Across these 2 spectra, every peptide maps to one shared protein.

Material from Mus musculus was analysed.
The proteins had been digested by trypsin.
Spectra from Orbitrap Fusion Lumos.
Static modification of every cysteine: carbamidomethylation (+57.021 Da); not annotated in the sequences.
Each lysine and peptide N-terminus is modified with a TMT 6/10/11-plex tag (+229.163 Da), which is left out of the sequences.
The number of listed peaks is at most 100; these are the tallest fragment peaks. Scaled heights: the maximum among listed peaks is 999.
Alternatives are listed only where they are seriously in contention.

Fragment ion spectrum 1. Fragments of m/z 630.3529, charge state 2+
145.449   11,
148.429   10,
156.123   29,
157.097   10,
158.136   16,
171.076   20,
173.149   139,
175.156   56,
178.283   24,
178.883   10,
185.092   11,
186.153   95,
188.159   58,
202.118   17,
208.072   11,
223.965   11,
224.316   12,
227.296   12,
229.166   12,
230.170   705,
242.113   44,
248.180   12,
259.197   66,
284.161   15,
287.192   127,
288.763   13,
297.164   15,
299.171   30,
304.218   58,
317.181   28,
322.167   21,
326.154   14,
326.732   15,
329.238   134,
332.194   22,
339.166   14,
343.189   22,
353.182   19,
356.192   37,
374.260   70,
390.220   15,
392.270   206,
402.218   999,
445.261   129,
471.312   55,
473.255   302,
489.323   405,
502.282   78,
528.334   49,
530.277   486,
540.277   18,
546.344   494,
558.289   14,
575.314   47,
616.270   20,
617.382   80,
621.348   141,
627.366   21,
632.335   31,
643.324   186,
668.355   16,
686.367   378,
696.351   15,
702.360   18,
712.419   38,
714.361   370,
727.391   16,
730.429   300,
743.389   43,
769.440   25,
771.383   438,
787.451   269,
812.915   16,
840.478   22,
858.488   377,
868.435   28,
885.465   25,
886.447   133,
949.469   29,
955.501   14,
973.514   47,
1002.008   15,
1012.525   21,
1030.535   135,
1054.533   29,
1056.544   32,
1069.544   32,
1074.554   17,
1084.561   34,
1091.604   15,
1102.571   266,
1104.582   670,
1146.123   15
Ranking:
1. GDAGP(+15.99)AGP(+15.99)K: 90%
Peak labels: 157.097 int(P(+15.99)A-CO); 171.076 int(GP(+15.99)); 185.092 int(P(+15.99)A); 230.170 whole tag; 242.113 int(AGP(+15.99)); 259.197 a1; 287.192 b1; 402.218 b2; 445.261 a3; 471.312 y2-H2O; 473.255 b3; 489.323 y2; 502.282 a4; 528.334 y3-H2O; 530.277 b4; 546.344 y3; 617.382 y4; 621.348 parent-H2O²⁺; 643.324 b5; 686.367 a6; 696.351 b6-H2O; 714.361 b6; 730.429 y5; 743.389 a7; 771.383 b7; 787.451 y6; 858.488 y7; 955.501 y8-H2O; 973.514 y8

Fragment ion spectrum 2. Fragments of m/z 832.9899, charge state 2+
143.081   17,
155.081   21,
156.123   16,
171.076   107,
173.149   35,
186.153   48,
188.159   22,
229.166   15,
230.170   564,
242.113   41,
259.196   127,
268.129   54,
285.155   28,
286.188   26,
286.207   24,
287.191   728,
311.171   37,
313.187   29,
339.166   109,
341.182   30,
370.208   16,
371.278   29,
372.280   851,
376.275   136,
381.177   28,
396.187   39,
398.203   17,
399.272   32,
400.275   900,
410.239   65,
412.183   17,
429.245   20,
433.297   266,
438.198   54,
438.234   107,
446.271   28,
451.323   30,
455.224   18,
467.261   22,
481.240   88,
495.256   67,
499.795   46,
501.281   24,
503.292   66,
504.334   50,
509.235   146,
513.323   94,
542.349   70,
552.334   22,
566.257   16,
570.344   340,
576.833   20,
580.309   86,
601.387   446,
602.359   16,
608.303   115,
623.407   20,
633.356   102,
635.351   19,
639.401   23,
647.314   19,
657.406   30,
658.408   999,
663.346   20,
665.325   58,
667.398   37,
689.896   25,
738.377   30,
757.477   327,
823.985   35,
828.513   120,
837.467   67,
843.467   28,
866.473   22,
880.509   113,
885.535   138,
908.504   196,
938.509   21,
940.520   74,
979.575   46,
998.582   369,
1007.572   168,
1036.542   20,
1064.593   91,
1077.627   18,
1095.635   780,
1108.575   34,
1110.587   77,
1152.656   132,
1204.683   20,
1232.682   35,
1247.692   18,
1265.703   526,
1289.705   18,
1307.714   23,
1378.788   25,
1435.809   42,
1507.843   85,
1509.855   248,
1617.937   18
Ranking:
1. GLP(+15.99)GPP(+15.99)GAVGPAGK: 90%
Peak labels: 143.081 int(P(+15.99)G-CO); 155.081 int(GP); 171.076 int(P(+15.99)G); 230.170 whole tag; 242.113 int(P(+15.99)GA); 259.196 a1; 268.129 int(P(+15.99)GP); 285.155 int(GAVG); 287.191 b1; 339.166 int(PP(+15.99)GA); 341.182 int(P(+15.99)GAV); 372.280 a2; 376.275 y1; 381.177 int(P(+15.99)GPP(+15.99)); 398.203 int(P(+15.99)GAVG); 400.275 b2; 433.297 y2; 438.198 int(P(+15.99)GPP(+15.99)G); 438.234 int(PP(+15.99)GAV); 495.256 int(PP(+15.99)GAVG); 499.795 y9²⁺; 504.334 y3; 509.235 int(P(+15.99)GPP(+15.99)GA); 513.323 b3; 542.349 a4; 552.334 b4-H2O; 570.344 b4; 576.833 y11²⁺; 601.387 y4; 633.356 y12²⁺; 639.401 a5; 658.408 y5; 667.398 b5; 689.896 y13²⁺; 757.477 y6; 823.985 parent-H2O²⁺; 828.513 y7; 837.467 b7; 880.509 a8; 885.535 y8; 908.504 b8; 979.575 a9; 998.582 y9; 1007.572 b9; 1064.593 b10; 1095.635 y10; 1152.656 y11; 1204.683 a12; 1232.682 b12; 1265.703 y12; 1289.705 b13; 1378.788 y13

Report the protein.
Collagen alpha-1(I) chain (Col1a1, P11087).

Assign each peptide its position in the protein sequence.
GDAGPAGPK (267-275), GLPGPPGAVGPAGK (588-601).

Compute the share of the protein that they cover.
23 out of 1453 residues (2%).